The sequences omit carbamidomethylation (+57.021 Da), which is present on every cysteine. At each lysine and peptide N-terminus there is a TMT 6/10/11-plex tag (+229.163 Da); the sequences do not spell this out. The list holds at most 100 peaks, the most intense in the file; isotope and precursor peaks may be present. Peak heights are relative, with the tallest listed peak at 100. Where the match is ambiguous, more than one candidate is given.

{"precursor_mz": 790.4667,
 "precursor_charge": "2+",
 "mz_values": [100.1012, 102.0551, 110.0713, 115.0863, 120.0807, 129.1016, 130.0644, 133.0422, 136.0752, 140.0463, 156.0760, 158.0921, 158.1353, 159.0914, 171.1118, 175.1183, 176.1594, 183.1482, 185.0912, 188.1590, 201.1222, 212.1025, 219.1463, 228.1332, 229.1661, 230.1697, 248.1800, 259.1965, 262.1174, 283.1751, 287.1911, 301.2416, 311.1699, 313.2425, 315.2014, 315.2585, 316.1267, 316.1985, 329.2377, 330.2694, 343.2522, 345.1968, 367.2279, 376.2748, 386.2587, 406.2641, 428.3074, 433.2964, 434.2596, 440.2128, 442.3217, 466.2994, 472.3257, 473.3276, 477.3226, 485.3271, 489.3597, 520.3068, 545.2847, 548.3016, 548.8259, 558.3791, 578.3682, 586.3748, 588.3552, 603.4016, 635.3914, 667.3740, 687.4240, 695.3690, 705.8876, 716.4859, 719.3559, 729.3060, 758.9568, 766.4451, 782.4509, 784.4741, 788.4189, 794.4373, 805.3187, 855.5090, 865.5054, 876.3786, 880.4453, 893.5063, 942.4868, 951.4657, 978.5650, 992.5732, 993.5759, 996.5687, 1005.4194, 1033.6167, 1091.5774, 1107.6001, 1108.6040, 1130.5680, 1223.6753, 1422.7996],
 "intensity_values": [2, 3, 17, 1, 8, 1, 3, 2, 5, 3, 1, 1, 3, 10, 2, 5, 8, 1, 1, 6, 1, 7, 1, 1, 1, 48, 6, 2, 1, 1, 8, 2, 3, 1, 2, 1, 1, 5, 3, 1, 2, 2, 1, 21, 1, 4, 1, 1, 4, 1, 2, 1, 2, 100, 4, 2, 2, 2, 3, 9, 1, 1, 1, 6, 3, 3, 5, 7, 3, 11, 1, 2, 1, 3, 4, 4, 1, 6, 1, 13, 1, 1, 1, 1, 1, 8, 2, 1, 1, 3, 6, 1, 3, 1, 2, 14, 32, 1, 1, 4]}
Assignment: GFNFVVVDPK
Estimated probability: 99%
Not ruled out: none close
Formula: C70[13C]8H120N14[15N]2O18 | Theoretical neutral mass: 1578.9176 Da | Explained intensity: 54% | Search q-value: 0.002
Fragment matches: 376.2748: y1; 473.3276: y2; 588.3552: y3; 687.4240: y4; 287.1911: b1; 434.2596: b2; 548.3016: b3; 695.3690: b4; 794.4373: b5; 893.5063: b6; 992.5732: b7; 1107.6001: b8; 259.1965: a1; 406.2641: a2; 520.3068: a3; 667.3740: a4; 766.4451: a5; 865.5054: a6; 262.1174: int. FN; 120.0807: imm(F); 230.1697: whole tag

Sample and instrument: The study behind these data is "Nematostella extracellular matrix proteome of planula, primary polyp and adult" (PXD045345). This one is from Nematostella vectensis. The sample: material: decellularized mesoglea (extracellular matrix). The sample was digested using trypsin. Acquired on Q Exactive.